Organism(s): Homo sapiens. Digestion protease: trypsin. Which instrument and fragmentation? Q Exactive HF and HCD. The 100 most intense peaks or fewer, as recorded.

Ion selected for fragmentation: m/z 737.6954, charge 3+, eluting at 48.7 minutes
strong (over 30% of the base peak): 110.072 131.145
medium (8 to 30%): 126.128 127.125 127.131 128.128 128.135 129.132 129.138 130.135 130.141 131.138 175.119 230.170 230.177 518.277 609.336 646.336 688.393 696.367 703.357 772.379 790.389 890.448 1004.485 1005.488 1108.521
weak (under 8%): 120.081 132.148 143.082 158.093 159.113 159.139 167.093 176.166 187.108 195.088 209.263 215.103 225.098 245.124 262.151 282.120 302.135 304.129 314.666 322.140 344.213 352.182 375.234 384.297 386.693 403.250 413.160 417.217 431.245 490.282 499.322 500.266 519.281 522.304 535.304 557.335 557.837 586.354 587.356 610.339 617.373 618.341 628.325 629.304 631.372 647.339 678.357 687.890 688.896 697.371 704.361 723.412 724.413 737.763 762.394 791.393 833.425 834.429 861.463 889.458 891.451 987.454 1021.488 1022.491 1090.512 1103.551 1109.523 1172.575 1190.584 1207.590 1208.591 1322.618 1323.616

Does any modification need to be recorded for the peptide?
Reportable modification: yes; a TMT 6/10/11-plex tag on the N-terminus.

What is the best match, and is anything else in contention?
- [+229.1629]-NSSQGSVDVSMGHSSFISR [almost certain]

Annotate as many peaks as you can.
y1 (175.119), y2 (262.151), y3 (375.234), y4 (522.304), y5 (609.336), y6 (696.367), y7 (833.425), y7++ (417.217), y8 (890.448), y9 (1021.488), y10 (1108.521), y11 (1207.590), y12 (1322.618), b1 (344.213), b2 (431.245), b3 (518.277), b4 (646.336), b5 (703.357), b6 (790.389), b7 (889.458), b8 (1004.485), b9 (1103.551), b10 (1190.584), y1-NH3 (158.093), y2-NH3 (245.124), y6-H2O (678.357), y10-H2O (1090.512), b3-H2O (500.266), b4-H2O (628.325), b4-NH3 (629.304), b6-H2O (772.379), b8-NH3 (987.454), b10-H2O (1172.575), a2 (403.250), a3 (490.282), a4 (618.341), a6 (762.394), a7 (861.463), internal SV-CO (159.113), internal GH-CO (167.093), internal SV (187.108), internal GH (195.088), internal VD (215.103), internal HS (225.098), internal GHS (282.120), internal SVD (302.135), internal SSF-H2O (304.129), internal SSF (322.140), internal SMGH (413.160), imm. H (110.072), imm. F (120.081), tag ion (230.170), reporter (126.128), reporter (127.125), reporter (127.131), reporter (128.128), reporter (128.135), reporter (129.132), reporter (129.138), reporter (130.135), reporter (130.141), reporter (131.138), reporter (131.145), reporter M+1 (132.148), b3 M+1 (519.281), y5 M+1 (610.339), b4 M+1 (647.339), y6 M+1 (697.371), b5 M+1 (704.361), b6 M+1 (791.393), y7 M+1 (834.429), y8 M+1 (891.451), b8 M+1 (1005.488), y9 M+1 (1022.491), y10 M+1 (1109.523), y11 M+1 (1208.591), y12 M+1 (1323.616)

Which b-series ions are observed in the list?
b1, b2, b3, b4, b5, b6, b7, b8, b9 and b10.

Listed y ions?
y1, y2, y3, y4, y5, y6, y7, y8, y9, y10, y11 and y12.

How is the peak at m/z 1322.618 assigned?
You are looking at y12 at m/z 1322.618, which corresponds to the last 12 residues (DVSMGHSSFISR), charge 1+.